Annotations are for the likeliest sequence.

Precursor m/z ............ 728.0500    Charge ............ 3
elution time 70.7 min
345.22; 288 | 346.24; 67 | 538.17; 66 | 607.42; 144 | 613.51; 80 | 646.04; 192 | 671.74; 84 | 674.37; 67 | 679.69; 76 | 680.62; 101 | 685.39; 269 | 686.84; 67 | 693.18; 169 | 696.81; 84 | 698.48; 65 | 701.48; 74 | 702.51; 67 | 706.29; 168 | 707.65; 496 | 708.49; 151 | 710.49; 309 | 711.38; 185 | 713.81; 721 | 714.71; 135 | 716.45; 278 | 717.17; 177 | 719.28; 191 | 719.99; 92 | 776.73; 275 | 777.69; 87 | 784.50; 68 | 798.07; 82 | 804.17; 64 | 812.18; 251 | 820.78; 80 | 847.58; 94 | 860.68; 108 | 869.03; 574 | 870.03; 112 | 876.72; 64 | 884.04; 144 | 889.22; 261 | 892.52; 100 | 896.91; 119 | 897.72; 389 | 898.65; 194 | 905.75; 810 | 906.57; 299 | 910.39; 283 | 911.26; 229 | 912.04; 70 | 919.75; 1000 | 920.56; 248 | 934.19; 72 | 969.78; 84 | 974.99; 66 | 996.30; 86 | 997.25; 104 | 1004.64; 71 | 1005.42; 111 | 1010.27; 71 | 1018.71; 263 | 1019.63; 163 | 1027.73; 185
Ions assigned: none
Proposed peptide: no peptide assigned
Precursor neutral mass: 2181.128 Da

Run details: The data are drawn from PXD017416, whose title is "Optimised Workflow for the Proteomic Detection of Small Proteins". The specimen is from Bacillus subtilis subsp. subtilis str. 168. Sample details: strain: 168 trp+; material: cells; extract: Lys-C digest; method: LTQ Orbitrap Elite, CID. MS/MS fragmentation: CID. MS2 resolution: low (0.5 m/z tolerance).